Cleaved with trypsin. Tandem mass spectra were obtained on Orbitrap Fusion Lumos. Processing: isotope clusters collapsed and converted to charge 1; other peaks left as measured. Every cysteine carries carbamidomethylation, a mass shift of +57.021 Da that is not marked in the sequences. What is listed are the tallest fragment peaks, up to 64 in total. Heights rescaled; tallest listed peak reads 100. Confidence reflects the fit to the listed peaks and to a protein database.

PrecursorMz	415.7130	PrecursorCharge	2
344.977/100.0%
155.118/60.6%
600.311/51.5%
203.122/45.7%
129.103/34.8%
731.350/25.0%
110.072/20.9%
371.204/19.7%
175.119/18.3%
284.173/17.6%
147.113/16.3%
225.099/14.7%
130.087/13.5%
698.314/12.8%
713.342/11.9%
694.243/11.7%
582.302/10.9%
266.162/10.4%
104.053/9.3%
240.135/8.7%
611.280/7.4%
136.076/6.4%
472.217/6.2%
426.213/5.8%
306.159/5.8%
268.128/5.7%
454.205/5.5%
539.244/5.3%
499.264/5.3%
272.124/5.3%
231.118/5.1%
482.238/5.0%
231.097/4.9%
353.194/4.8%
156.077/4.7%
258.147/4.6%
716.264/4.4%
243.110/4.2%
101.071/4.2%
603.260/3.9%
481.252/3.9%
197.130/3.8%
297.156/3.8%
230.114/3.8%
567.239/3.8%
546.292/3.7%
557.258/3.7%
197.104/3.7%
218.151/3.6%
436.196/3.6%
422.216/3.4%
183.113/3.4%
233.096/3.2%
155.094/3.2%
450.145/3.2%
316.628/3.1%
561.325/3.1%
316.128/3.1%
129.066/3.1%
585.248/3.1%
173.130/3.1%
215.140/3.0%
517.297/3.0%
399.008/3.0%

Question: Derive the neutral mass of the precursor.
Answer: Taking the proton mass 1.00728 off the m/z and then multiplying by 2 gives 829.411 Da.

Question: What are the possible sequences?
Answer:
* VMTQSHK 0.99

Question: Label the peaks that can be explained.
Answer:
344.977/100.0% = ?
155.118/60.6% = ?
600.311/51.5% = y5
203.122/45.7% = a2
129.103/34.8% = y1-H2O
731.350/25.0% = y6
110.072/20.9% = immonium H
371.204/19.7% = y3
175.119/18.3% = ?
284.173/17.6% = y2
147.113/16.3% = y1
225.099/14.7% = ?
130.087/13.5% = y1-NH3
698.314/12.8% = ?
713.342/11.9% = y6-H2O
694.243/11.7% = ?
582.302/10.9% = y5-H2O
266.162/10.4% = y2-H2O
104.053/9.3% = immonium M
240.135/8.7% = ?
611.280/7.4% = ?
136.076/6.4% = ?
472.217/6.2% = ?
426.213/5.8% = ?
306.159/5.8% = ?
268.128/5.7% = ?
454.205/5.5% = int TQSH
539.244/5.3% = ?
499.264/5.3% = y4
272.124/5.3% = ?
231.118/5.1% = b2
482.238/5.0% = y4-NH3
231.097/4.9% = ?
353.194/4.8% = y3-H2O
156.077/4.7% = ?
258.147/4.6% = ?
716.264/4.4% = ?
243.110/4.2% = ?
101.071/4.2% = immonium Q
603.260/3.9% = ?
481.252/3.9% = y4-H2O
197.130/3.8% = ?
297.156/3.8% = ?
230.114/3.8% = ?
567.239/3.8% = ?
546.292/3.7% = ?
557.258/3.7% = ?
197.104/3.7% = ?
218.151/3.6% = ?
436.196/3.6% = ?
422.216/3.4% = ?
183.113/3.4% = ?
233.096/3.2% = ?
155.094/3.2% = ?
450.145/3.2% = ?
316.628/3.1% = ?
561.325/3.1% = ?
316.128/3.1% = ?
129.066/3.1% = ?
585.248/3.1% = ?
173.130/3.1% = ?
215.140/3.0% = ?
517.297/3.0% = ?
399.008/3.0% = ?

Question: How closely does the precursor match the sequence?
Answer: The expected m/z is 415.7131, making the error -0.2 ppm.

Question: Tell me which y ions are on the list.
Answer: y1, y2, y3, y4, y5 and y6.

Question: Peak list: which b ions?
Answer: b2.

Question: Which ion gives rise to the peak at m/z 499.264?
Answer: m/z: 499.264 | Ion: y4 | Description: the last 4 residues (QSHK), charge 1+